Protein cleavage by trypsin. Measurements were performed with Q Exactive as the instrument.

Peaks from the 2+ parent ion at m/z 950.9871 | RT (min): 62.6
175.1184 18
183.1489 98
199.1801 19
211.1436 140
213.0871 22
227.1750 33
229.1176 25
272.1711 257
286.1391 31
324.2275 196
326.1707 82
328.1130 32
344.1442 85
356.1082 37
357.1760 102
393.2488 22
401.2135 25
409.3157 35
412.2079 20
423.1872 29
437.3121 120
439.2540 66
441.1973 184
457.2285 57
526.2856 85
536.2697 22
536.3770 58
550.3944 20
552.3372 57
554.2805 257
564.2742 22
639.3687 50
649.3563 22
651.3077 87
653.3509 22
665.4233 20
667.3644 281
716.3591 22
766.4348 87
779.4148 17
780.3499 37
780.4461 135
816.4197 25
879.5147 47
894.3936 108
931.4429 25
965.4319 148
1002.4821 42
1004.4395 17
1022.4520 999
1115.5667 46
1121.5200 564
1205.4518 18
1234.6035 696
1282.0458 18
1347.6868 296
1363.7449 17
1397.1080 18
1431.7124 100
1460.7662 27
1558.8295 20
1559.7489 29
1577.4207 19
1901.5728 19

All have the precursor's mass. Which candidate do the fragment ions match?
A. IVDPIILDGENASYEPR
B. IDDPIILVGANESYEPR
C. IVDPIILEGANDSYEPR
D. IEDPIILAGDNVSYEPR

The peptide is IDDPIILVGANESYEPR (B). Looking at matched b and y ions, we get 8 for A, 21 for B, 5 for C and 5 for D.

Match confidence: very strong, 99%
Fragment matches: 175.1184 = y1, 272.1711 = y2, 401.2135 = y3, 564.2742 = y4, 651.3077 = y5, 780.3499 = y6, 894.3936 = y7, 965.4319 = y8, 1022.4520 = y9, 1121.5200 = y10, 1234.6035 = y11, 1347.6868 = y12, 1460.7662 = y13, 779.4148 = y14²⁺, 229.1176 = b2, 344.1442 = b3, 441.1973 = b4, 554.2805 = b5, 667.3644 = b6, 780.4461 = b7, 879.5147 = b8, 1004.4395 = y9-H2O, 423.1872 = b4-H2O, 536.2697 = b5-H2O, 649.3563 = b6-H2O, 526.2856 = a5, 639.3687 = a6, 183.1489 = PI-CO internal, 199.1801 = II-CO internal, 211.1436 = PI internal, 213.0871 = DP internal, 227.1750 = II internal, 324.2275 = PII internal, 326.1707 = DPI internal, 328.1130 = DDP internal, 437.3121 = PIIL internal, 439.2540 = DPII internal, 536.3770 = PIILV internal